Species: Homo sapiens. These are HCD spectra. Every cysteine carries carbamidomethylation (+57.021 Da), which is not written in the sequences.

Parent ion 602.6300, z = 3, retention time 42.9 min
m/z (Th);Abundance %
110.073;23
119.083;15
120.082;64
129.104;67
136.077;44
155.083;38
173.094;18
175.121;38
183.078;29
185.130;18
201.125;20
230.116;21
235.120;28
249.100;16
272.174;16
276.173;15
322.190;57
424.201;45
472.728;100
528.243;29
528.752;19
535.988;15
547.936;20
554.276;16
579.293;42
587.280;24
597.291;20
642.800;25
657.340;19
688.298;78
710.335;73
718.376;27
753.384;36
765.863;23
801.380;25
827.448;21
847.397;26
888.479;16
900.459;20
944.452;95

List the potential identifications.
1. FKDLETQPHMQEFR [99%]

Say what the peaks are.
immonium H 110.073
immonium F 120.082
y1 175.121
TQ internal 230.116
PH internal 235.120
b2 276.173
y2 322.190
y6(2+) 424.201
y7(2+) 472.728
y8-17(2+) 528.243
y4 579.293
y9(2+) 587.280
y10-18(2+) 642.800
y5 710.335
y12(2+) 765.863
y6 847.397
y7 944.452

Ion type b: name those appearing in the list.
b2.

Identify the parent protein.
Prolyl 3-hydroxylase 1 (P3H1, Q32P28), residues 197 to 210.